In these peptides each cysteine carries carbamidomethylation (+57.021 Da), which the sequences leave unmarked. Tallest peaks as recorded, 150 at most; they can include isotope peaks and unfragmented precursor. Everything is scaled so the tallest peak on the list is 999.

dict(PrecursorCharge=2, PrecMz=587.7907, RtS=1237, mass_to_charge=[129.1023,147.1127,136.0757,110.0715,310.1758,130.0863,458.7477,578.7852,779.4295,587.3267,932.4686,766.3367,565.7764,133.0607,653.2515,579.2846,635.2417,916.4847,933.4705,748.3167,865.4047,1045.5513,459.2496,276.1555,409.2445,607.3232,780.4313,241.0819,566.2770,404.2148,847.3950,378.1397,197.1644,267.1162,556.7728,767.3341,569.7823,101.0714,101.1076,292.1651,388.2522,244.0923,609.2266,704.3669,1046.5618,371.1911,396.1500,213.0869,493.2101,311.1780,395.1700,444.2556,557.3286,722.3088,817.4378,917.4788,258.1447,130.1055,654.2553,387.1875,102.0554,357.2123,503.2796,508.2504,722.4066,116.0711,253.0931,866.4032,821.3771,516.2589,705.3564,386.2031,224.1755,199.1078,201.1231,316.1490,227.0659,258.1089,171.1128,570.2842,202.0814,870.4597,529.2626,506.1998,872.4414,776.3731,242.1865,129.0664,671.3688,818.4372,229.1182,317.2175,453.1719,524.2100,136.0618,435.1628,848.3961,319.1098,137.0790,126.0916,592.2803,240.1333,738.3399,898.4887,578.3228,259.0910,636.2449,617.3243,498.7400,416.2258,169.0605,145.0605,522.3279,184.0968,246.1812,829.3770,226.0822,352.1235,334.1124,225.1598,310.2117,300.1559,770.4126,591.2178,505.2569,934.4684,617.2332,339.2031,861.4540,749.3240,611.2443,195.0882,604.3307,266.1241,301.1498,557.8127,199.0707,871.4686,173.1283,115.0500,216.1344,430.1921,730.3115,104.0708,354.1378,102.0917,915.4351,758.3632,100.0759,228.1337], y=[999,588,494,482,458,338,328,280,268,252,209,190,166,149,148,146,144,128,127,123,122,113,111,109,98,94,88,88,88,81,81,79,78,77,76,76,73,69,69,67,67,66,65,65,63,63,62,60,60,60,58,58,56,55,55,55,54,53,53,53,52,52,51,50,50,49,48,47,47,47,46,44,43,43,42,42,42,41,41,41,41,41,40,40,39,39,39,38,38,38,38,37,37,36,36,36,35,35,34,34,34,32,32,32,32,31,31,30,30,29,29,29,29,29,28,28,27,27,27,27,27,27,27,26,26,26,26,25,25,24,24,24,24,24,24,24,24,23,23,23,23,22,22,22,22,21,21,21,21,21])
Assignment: [+42.0106]-TDHGAEIVYK - 85%
Modified residues: acetylation on the N-terminus; Elemental formula: C52H79N13O18; Precursor error: +0.2 ppm; Matched intensity: 59%; Backbone bonds with an ion: 9 of 9; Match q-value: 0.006; Taxon: Homo sapiens; Precursor neutral mass: 1173.567 Da; Residues whose order the peaks leave open: none
Fragment annotation: 101.07 internal GA-CO, 101.11 immonium K, 102.06 immonium E, 110.07 immonium H, 116.07 a1, 129.07 internal GA, 129.10 y1-H2O, 130.09 y1-NH3, 130.11 y1-H2O isotope, 136.08 immonium Y, 137.08 immonium Y isotope, 147.11 y1, 195.09 internal HG, 241.08 b2-H2O, 253.09 internal DH, 258.11 internal GAE, 259.09 b2, 266.12 internal HGA, 292.17 y2-H2O, 310.18 y2, 311.18 y2 isotope, 371.19 internal GAEI, 378.14 b3-H2O, 395.17 internal HGAE, 396.15 b3, 409.24 y3, 435.16 b4-H2O, 453.17 b4, 458.75 y8++, 459.25 y8++ isotope, 506.20 b5-H2O, 516.26 y9++, 522.33 y4, 524.21 b5, 578.79 p-H2O++, 579.28 p-H2O++ isotope, 635.24 b6-H2O, 636.24 b6-H2O isotope, 653.25 b6, 654.26 b6 isotope, 722.41 y6, 738.34 a7, 766.34 b7, 767.33 b7 isotope, 779.43 y7, 780.43 y7 isotope, 847.40 b8-H2O, 848.40 b8-H2O isotope, 865.40 b8, 866.40 b8 isotope, 916.48 y8

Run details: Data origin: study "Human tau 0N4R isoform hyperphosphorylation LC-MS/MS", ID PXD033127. The biological material was derived from Homo sapiens. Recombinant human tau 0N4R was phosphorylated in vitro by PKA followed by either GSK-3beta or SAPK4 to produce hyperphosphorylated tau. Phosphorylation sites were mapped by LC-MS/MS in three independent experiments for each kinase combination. Sample conditions: material: recombinant tau 0N4R protein; genotype: wild type tau; treatment: PKA then GSK-3beta phosphorylation. enzyme=trypsin. Note that the instrument was Q Exactive.